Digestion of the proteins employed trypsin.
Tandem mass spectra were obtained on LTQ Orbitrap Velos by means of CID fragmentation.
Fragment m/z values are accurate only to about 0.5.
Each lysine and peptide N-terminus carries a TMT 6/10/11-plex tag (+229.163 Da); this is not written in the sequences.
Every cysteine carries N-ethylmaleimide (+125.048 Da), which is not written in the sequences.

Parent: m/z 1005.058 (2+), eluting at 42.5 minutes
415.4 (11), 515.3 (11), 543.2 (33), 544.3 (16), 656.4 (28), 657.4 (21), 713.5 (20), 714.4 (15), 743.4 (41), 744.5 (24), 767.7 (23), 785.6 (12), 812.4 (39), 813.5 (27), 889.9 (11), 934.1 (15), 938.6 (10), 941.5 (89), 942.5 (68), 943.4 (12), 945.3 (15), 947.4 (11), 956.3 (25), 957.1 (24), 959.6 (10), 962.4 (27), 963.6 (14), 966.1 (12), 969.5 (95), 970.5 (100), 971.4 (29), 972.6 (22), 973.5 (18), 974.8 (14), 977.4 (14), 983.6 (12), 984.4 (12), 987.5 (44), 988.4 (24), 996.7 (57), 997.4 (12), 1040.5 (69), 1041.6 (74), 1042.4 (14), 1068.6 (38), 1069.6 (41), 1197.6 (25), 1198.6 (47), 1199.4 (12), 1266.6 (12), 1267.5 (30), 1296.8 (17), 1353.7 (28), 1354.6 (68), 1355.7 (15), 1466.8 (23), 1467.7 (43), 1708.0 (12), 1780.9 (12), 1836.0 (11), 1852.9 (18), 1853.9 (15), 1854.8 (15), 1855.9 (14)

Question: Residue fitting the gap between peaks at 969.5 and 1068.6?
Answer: The spacing of 99.1 matches valine (V), whose residue mass is 99.1.

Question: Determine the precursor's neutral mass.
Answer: The expression (m/z − 1.00728) × 2 evaluates to 2008.101 Da.

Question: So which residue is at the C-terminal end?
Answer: Arginine [R].

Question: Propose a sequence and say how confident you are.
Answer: GQQLGVEVPEAQQLQR (prob. 0.99)

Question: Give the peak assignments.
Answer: 515.3 [a3+], 543.2 [b3+], 544.3 [y4+], 656.4 [b4+], 713.5 [b5+], 743.4 [y6+], 744.5 [y6+ M+1], 812.4 [b6+], 941.5 [b7+], 942.5 [b7+ M+1], 969.5 [y8+], 1040.5 [b8+], 1068.6 [y9+], 1197.6 [y10+], 1266.6 [b10+], 1296.8 [y11+], 1353.7 [y12+], 1466.8 [y13+]

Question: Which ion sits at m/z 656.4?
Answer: m/z 656.4 is due to b4+, that is, the first 4 residues (GQQL), charge 1+.

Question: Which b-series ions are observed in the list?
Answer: b3, b4, b5, b6, b7, b8 and b10.

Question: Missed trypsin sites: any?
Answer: No site was missed.

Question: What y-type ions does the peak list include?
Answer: y4, y6, y8, y9, y10, y11, y12 and y13.